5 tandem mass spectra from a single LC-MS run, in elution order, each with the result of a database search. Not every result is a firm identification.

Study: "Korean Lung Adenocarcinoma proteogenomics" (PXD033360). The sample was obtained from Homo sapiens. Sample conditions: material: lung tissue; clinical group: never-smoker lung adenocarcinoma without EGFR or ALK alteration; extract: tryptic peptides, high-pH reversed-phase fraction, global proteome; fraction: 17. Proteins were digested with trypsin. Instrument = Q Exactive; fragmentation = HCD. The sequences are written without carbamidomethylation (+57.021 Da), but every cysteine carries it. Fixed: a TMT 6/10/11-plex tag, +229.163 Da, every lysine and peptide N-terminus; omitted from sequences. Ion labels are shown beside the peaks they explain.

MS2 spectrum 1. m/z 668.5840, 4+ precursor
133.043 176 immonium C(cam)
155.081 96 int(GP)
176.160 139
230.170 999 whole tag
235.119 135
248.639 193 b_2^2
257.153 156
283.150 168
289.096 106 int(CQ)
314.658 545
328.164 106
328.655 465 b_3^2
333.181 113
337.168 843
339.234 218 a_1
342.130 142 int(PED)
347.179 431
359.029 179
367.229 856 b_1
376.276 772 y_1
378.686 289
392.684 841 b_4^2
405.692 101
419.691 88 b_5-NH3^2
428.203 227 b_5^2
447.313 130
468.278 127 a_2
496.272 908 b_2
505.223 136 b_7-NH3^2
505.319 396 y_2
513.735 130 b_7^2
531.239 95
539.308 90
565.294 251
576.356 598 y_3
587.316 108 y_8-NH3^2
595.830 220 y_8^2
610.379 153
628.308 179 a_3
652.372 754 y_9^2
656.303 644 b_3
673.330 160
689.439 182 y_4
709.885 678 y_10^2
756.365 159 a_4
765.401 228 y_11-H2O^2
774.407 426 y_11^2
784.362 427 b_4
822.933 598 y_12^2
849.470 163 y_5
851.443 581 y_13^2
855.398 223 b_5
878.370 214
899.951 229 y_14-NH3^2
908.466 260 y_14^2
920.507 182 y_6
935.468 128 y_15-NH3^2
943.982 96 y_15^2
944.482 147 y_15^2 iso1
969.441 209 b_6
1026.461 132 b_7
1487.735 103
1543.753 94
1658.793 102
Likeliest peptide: HECQANGPEDLNRACIAEK at M+1
Match confidence: 99%
Could also be: -
Observed mass: 2670.307 Da (M+1 peak)

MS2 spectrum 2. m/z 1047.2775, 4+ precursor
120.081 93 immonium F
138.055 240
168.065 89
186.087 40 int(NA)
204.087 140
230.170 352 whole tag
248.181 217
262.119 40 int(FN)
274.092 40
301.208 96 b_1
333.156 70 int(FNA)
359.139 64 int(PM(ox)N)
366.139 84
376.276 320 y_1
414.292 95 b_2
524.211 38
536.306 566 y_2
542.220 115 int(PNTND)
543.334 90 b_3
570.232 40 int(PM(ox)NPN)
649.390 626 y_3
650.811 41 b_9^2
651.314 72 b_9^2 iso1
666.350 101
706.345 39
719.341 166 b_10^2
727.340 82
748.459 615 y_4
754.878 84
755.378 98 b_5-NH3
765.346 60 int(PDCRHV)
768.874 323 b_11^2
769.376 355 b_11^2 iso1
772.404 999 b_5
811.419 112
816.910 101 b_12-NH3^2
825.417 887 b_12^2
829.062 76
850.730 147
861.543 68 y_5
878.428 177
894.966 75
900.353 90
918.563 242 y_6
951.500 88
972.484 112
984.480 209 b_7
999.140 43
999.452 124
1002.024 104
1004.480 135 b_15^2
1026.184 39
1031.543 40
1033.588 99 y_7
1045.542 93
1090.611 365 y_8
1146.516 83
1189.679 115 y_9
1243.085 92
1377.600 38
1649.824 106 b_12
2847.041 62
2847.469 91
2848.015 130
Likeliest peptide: ALENDPDCRHVIPM(ox)NPNTNDLFNAVGDGIVLCK at M+3
Match confidence: 80%
Could also be: ALENDPDCRHVIP(ox)MNPNTNDLFNAVGDGIVLCK at M+3 [15%]
Observed mass: 4185.081 Da (M+3 peak)

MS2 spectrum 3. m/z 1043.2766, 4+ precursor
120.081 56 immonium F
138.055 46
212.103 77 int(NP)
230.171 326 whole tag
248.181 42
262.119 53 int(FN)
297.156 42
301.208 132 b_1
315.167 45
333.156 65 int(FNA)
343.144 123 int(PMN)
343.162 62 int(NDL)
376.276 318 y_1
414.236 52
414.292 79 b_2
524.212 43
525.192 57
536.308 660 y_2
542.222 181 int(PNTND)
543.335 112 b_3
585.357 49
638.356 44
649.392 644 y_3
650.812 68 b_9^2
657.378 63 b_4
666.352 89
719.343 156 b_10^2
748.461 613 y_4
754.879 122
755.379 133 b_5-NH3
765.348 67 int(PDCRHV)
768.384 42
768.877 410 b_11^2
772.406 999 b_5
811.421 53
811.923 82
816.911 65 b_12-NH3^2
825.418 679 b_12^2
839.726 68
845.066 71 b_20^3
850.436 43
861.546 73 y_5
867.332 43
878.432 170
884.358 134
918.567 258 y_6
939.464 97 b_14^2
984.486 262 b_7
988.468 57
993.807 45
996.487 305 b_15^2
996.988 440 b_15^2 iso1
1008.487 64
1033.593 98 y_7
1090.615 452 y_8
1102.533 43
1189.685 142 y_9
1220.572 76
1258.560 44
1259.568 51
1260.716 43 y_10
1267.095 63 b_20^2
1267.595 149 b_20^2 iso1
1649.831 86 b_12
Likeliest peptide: ALENDPDCRHVIPMNPNTNDLFNAVGDGIVLCK at M+3
Match confidence: 35%
Could also be: ALENDPDCRHVIPMNPN(deam)TNDLFNAVGDGIVLCK at M+2 [35%]; ALENDPDCRHVIPMN(deam)PNTNDLFNAVGDGIVLCK at M+2 [15%]; ALENDPDCRHVIPMNPNTN(deam)DLFNAVGDGIVLCK at M+2 [5%]
Observed mass: 4169.077 Da (M+3 peak)

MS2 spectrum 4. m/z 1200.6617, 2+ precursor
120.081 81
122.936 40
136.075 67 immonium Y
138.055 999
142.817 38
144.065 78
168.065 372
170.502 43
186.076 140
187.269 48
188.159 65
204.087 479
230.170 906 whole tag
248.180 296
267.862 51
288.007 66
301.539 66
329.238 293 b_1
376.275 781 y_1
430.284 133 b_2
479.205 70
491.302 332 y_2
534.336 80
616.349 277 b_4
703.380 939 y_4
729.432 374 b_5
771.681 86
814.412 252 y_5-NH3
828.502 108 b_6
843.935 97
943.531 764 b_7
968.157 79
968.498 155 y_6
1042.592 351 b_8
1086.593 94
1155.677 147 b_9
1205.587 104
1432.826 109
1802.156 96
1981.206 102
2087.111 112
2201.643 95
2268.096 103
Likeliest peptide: VTEGLVDVILYHQPDDK at M+1
Match confidence: 99%
Could also be: -
Observed mass: 2399.309 Da (M+1 peak)

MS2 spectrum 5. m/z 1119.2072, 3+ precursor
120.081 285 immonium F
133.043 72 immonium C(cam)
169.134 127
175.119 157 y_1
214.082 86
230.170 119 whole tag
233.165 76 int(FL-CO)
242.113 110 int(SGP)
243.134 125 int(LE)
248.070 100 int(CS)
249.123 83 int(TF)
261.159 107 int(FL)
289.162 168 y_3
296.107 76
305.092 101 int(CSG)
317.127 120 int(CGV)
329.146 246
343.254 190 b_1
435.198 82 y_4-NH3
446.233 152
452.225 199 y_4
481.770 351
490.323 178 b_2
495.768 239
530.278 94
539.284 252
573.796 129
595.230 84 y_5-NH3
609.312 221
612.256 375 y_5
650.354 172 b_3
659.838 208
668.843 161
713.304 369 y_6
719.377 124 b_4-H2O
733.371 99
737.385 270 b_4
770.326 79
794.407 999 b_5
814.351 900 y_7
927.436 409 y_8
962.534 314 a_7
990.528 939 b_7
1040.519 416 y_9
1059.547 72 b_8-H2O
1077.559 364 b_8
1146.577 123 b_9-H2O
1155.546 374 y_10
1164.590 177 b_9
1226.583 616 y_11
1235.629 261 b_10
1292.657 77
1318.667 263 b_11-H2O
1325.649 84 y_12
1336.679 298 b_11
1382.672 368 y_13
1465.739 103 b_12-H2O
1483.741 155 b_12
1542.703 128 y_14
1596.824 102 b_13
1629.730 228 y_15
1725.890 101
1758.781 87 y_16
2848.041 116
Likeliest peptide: LFCSGPVSSATFLESCGVADLITTCYGGR at M+1
Match confidence: 99%
Could also be: -
Observed mass: 3354.600 Da (M+1 peak)